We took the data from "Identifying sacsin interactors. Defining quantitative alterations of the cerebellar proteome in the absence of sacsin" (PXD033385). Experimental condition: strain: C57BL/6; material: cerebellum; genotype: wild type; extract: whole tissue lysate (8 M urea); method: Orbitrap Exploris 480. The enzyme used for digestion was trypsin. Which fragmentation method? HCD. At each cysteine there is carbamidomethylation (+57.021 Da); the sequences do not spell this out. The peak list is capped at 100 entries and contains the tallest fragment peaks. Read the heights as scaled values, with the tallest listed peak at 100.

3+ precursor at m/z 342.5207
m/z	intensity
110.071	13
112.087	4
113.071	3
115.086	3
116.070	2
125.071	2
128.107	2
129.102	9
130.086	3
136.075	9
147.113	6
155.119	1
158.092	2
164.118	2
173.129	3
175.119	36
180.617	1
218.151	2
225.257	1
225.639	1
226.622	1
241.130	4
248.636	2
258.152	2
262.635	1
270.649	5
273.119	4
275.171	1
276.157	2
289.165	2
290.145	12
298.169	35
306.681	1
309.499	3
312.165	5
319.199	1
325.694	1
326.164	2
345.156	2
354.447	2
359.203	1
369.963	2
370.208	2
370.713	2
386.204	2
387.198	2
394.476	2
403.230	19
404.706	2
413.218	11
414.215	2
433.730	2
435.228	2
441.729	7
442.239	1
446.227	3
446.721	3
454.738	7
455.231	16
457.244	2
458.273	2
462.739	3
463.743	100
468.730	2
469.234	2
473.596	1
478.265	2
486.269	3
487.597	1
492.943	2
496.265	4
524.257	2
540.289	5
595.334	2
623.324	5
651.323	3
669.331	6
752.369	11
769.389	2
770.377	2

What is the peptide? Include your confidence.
{"VTREHLDR": "99%"}

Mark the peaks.
- 175.119: y1 +R
- 290.145: y2 +D
- 403.230: y3 +L
- 540.289: y4 +H
- 270.649: y4++
- 669.331: y5 +E
- 413.218: y6++ +R
- 463.743: y7++ +T
- 309.499: y7+++
- 486.269: b4
- 623.324: b5 +H
- 312.165: b5++
- 158.092: y1-NH3
- 273.119: y2-NH3
- 386.204: y3-NH3
- 651.323: y5-H2O
- 326.164: y5-H2O++
- 404.706: y6-NH3++
- 454.738: y7-H2O++
- 455.231: y7-NH3++
- 173.129: a2
- 458.273: a4
- 595.334: a5
- 387.198: internal-TRE
- 524.257: internal-TREH
- 110.071: immonium H
- 112.087: immonium R-NH3